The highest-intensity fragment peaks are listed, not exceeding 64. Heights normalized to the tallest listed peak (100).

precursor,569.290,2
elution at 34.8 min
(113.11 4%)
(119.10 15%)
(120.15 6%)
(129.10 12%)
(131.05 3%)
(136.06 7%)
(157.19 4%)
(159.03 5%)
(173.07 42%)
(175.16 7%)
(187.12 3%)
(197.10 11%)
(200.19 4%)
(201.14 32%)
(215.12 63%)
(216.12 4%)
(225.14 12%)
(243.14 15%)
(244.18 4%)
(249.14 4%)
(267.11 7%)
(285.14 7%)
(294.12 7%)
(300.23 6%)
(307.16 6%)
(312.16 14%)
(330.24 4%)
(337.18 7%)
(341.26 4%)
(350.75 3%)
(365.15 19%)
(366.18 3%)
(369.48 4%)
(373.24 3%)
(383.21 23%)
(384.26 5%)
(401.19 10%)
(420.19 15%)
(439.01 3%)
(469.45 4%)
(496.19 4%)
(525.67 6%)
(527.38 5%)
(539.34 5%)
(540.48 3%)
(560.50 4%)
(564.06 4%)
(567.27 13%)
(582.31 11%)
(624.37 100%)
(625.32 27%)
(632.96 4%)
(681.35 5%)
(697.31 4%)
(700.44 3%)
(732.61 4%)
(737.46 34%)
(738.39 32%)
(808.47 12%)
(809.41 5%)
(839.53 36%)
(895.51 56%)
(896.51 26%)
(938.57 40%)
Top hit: EISAIGFGGMR
Probability correct: 99%
Share of listed intensity explained: 53% | Cleavages seen: 7 of 10 | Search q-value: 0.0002 | Protein match: Aldo/keto reductase (Ccel_2306, B8I4Y9) | Location: 12-22 | Stretches of unproven order: E1-I2, G8-M10
Identified fragments: 624.37 = y6 | 215.12 = a2 | 895.51 = y9 | 737.46 = y7 | 625.32 = y6 isotope | 896.51 = y9 isotope | 383.21 = b4-H2O | 420.19 = y4 | 243.14 = b2 | 312.16 = b3-H2O | 567.27 = y5 | 808.47 = y8 | 225.14 = b2-H2O | 401.19 = b4 | 175.16 = y1 | 384.26 = b4-H2O isotope | 809.41 = y8 isotope | 330.24 = b3 | 157.19 = y1-H2O | 700.44 = b7-H2O | 373.24 = a4

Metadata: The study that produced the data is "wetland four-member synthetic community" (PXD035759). The sample: organism: Ruminiclostridium cellulolyticum + Desulfovibrio vulgaris + Methanospirillum hungatei + Methanosaeta concilii; strain: H10 + Hildenborough + JF-1 + GP6; material: cells (quad-culture cell pellet); medium: modified VM medium with 10 g/L cellulose. enzyme=trypsin. Precursors were fragmented using HCD; instrument: LTQ Orbitrap Elite. MS2 resolution: low (0.5 m/z tolerance).